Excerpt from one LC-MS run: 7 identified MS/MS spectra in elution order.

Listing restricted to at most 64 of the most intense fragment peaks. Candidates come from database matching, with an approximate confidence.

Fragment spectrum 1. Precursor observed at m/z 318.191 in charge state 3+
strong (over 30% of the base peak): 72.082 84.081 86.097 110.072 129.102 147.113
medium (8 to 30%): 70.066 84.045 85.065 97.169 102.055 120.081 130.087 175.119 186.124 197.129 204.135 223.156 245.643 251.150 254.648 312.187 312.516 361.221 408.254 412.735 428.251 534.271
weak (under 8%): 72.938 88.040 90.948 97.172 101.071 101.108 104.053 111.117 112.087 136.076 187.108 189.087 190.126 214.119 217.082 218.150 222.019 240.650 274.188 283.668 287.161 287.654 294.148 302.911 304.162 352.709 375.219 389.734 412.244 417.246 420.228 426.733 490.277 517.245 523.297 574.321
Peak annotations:
- 147.113: y1 +K
- 204.135: y2 +G
- 574.321: y5 +EQL
- 408.254: y7++ +LK
- 251.150: b2 +HL
- 190.126: b3++ +K
- 254.648: b4++ +E
- 375.219: b6++ +QL
- 129.102: y1-H2O
- 130.087: y1-NH3
- 186.124: y2-H2O
- 187.108: y2-NH3
- 428.251: y4-NH3
- 490.277: b4-H2O
- 245.643: b4-H2O++
- 223.156: a2
- 312.187: precursor-H2O+++
- 312.516: precursor-NH3+++
- 84.045: imm E-H2O
- 84.081: imm K-NH3
- 86.097: imm L/I
- 101.071: imm Q
- 101.108: imm K
- 102.055: imm E
- 110.072: imm H
Candidates: {"HLKEQLGK": 0.99}
Bond coverage: 6 of 7; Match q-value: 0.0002; Source protein: Golgin-245 (Golgin245, Q9W1R3); Location: 472-479

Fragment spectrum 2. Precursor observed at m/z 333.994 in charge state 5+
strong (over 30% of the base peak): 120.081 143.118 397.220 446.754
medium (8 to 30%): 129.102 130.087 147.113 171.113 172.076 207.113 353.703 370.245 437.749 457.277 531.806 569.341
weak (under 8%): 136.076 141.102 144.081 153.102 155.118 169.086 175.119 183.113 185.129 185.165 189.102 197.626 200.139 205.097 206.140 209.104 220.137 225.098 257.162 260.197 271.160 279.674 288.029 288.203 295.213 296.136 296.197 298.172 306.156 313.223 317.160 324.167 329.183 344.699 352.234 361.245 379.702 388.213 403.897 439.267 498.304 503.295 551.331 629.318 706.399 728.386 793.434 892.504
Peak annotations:
- 147.113: y1 +K
- 260.197: y2 +I
- 361.245: y3 +T
- 498.304: y4 +H
- 569.341: y5 +A
- 706.399: y6 +H
- 353.703: y6++
- 793.434: y7 +S
- 397.220: y7++
- 892.504: y8 +V
- 446.754: y8++
- 298.172: y8+++
- 503.295: y9++ +L
- 531.806: y10++ +G
- 403.897: y11+++ +F
- 200.139: b2 +KA
- 313.223: b3 +L
- 370.245: b4 +G
- 457.277: b5 +S
- 129.102: y1-H2O
- 130.087: y1-NH3
- 551.331: y5-H2O
- 344.699: y6-H2O++
- 388.213: y7-H2O++
- 437.749: y8-H2O++
- 183.113: b2-NH3
- 295.213: b3-H2O
- 296.197: b3-NH3
- 352.234: b4-H2O
- 439.267: b5-H2O
- 220.137: b5-H2O++
- 143.118: int LG-CO
- 171.113: int LG
- 185.129: int AL
- 205.097: int FG
- 209.104: int HA
- 225.098: int SH
- 296.136: int SHA
- 306.156: int VSH-H2O
- 324.167: int VSH
- 329.183: int ALGS
- 120.081: imm F
Candidates: {"KALGSFGLVSHAHTIK": 0.99}
Bond coverage: 14 of 15; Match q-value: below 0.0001

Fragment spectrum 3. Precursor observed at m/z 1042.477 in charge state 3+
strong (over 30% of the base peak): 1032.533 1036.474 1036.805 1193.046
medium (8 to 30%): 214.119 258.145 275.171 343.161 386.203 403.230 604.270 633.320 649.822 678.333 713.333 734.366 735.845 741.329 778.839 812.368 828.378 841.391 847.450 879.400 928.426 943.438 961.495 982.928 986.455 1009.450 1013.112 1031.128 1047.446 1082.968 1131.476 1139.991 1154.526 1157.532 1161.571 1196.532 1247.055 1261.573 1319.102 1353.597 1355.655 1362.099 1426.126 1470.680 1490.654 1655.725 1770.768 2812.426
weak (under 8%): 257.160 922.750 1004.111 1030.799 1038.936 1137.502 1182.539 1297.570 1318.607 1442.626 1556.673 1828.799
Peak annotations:
- 275.171: y2 +QK
- 403.230: y3 +Q
- 633.320: y5 +TE
- 734.366: y6 +T
- 847.450: y7 +I
- 961.495: y8 +N
- 1032.533: y9 +A
- 1161.571: y10 +E
- 649.822: y11++ +H
- 1355.655: y12 +G
- 678.333: y12++
- 1470.680: y13 +D
- 735.845: y13++
- 986.455: y18++
- 1157.532: y21++ +NDI
- 1193.046: y22++ +A
- 1261.573: y23++ +H
- 1318.607: y24++ +N
- 928.426: y25+++ +F
- 1009.450: y27+++ +NE
- 214.119: b2 +VN
- 343.161: b3 +E
- 604.270: b5 +FN
- 741.329: b6 +H
- 812.368: b7 +A
- 1154.526: b10 +NDI
- 1442.626: b13 +SSN
- 1556.673: b14 +N
- 778.839: b14++
- 1655.725: b15 +V
- 828.378: b15++
- 1770.768: b16 +D
- 982.928: b18++ +GH
- 1047.446: b19++ +E
- 1082.968: b20++ +A
- 1139.991: b21++ +N
- 1196.532: b22++ +I
- 1247.055: b23++ +T
- 1297.570: b24++ +T
- 1362.099: b25++ +E
- 1426.126: b26++ +Q
- 257.160: y2-H2O
- 258.145: y2-NH3
- 386.203: y3-NH3
- 1137.502: b10-NH3
- 1038.936: b19-NH3++
- 1131.476: b21-NH3++
- 1353.597: b25-NH3++
- 713.333: a6
- 1036.474: precursor-H2O+++
- 1036.805: precursor-NH3+++
- 1319.102: y24++ isotope
Candidates: {"VNEFNHANDISSNNVDGHEANITTEQQK": 0.99}
Bond coverage: 22 of 27; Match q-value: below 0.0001; Source protein: Fiery mountain, isoform A (fmt, Q9VRV1); Location: 947-974

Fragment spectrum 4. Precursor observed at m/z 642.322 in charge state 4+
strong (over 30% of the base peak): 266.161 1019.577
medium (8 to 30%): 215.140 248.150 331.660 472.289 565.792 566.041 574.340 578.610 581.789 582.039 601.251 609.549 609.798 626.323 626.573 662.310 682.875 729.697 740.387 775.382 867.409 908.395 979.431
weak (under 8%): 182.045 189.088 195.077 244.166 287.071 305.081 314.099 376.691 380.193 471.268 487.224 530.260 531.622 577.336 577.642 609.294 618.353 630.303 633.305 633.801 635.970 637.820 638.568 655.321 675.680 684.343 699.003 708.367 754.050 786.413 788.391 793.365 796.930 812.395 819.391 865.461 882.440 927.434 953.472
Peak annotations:
- 472.289: y4
- 618.353: y10++
- 682.875: y11++ +E
- 740.387: y12++ +D
- 796.930: y13++ +L
- 531.622: y13+++
- 865.461: y14++ +H
- 626.323: y15+++ +M[Oxidation]
- 729.697: y17+++ +YF
- 775.382: y18+++ +H
- 581.789: y18++++
- 380.193: b3 +IEH
- 699.003: b16+++
- 215.140: a2
- 637.820: precursor-H2O++++
- 582.039: y18++++ isotope
Candidates: {"IEHYFM[Oxidation]HLDEHINKRDPSLR": 0.90}
Bond coverage: 9 of 19; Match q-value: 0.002; Source protein: Relative of woc, isoform C (row, A0A0B4KER0); Location: 891-910

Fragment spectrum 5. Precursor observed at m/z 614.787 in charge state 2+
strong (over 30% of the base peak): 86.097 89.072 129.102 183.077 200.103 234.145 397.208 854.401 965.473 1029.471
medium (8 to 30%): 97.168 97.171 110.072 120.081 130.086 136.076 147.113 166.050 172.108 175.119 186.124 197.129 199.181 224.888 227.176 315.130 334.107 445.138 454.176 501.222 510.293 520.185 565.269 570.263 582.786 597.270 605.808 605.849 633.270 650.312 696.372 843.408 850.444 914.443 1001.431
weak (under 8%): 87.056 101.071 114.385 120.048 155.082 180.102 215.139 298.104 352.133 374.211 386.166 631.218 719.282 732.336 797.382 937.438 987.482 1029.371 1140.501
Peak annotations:
- 147.113: y1 +K
- 234.145: y2 +S
- 397.208: y3 +Y
- 510.293: y4 +I
- 696.372: y5 +W
- 843.408: y6 +M[Oxidation]
- 914.443: y7 +A
- 1029.471: y8 +D
- 200.103: b2 +AQ
- 315.130: b3 +D
- 386.166: b4 +A
- 719.282: b6 +M[Oxidation]W
- 129.102: y1-H2O
- 130.086: y1-NH3
- 850.444: y7-CH4SO
- 965.473: y8-CH4SO
- 1140.501: y9-NH3
- 570.263: y9-H2O++
- 183.077: b2-NH3
- 298.104: b3-NH3
- 172.108: a2
- 582.786: precursor-CH4SO++
- 334.107: int DAM[Oxidation]
- 520.185: int DAM[Oxidation]W
- 86.097: imm L/I
- 101.071: imm Q
- 136.076: imm Y
Candidates: {"AQDAM[Oxidation]WIYSK": 0.99}
Bond coverage: 8 of 9; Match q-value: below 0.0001; Source protein: ER membrane protein complex subunit 1 (EMC1, Q9VHY6); Location: 150-159

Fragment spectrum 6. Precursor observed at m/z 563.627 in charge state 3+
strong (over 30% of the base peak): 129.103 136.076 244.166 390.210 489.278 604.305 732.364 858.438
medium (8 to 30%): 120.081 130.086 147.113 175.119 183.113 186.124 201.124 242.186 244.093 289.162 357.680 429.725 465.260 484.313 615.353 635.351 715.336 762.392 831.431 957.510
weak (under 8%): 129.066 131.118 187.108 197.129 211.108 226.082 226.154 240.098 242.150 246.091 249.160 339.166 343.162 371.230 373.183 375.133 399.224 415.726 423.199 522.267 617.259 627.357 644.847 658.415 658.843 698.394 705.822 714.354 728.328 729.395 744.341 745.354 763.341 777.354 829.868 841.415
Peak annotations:
- 175.119: y1 +R
- 289.162: y2 +N
- 390.210: y3 +T
- 489.278: y4 +V
- 604.305: y5 +D
- 732.364: y6 +Q
- 831.431: y7 +V
- 242.186: b2 +LK
- 371.230: b3 +E
- 484.313: b4 +I
- 615.353: b5 +M
- 729.395: b6 +N
- 858.438: b7 +E
- 429.725: b7++
- 957.510: b8 +V
- 373.183: y3-NH3
- 714.354: y6-H2O
- 715.336: y6-NH3
- 357.680: y6-H2O++
- 841.415: b7-NH3
- 183.113: int VT-H2O
- 201.124: int VT
- 226.082: int NE-H2O
- 244.093: int NE
- 246.091: int MN
- 343.162: int NEV
- 375.133: int MNE
Candidates: {"LKEIMNEVQDVTNR": 0.99}
Bond coverage: 12 of 13; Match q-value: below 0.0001; Source protein: Golgin-245 (Golgin245, Q9W1R3); Location: 1372-1385

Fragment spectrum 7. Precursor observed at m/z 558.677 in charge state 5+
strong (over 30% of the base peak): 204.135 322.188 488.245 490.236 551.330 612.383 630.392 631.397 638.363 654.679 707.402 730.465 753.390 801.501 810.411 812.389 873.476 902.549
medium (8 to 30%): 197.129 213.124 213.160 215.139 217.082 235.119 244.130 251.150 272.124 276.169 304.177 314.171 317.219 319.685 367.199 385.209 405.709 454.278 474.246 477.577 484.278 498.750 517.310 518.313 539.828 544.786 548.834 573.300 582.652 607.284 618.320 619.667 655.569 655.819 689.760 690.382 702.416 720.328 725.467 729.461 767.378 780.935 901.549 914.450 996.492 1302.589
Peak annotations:
- 204.135: y2 +GK
- 317.219: y3 +I
- 454.278: y4 +H
- 551.330: y5 +P
- 276.169: y5++
- 638.363: y6 +S
- 319.685: y6++
- 753.390: y7 +D
- 810.411: y8 +G
- 405.709: y8++
- 996.492: y9 +W
- 498.750: y9++
- 812.389: y20+++
- 573.300: b10++
- 490.236: y9-NH3++
- 322.188: int ALH
Candidates: {"GIALHPYQQHIFWSDWGDSPHIGK": 0.90}
Bond coverage: 10 of 23; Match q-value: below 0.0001; Source protein: LDL receptor protein 1, isoform F (LRP1, A0A0B4KFD1); Location: 3267-3290

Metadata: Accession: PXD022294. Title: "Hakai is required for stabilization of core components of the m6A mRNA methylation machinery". The sample was prepared from Drosophila melanogaster. Protease used: trypsin. Acquisition: HCD on Q Exactive Plus.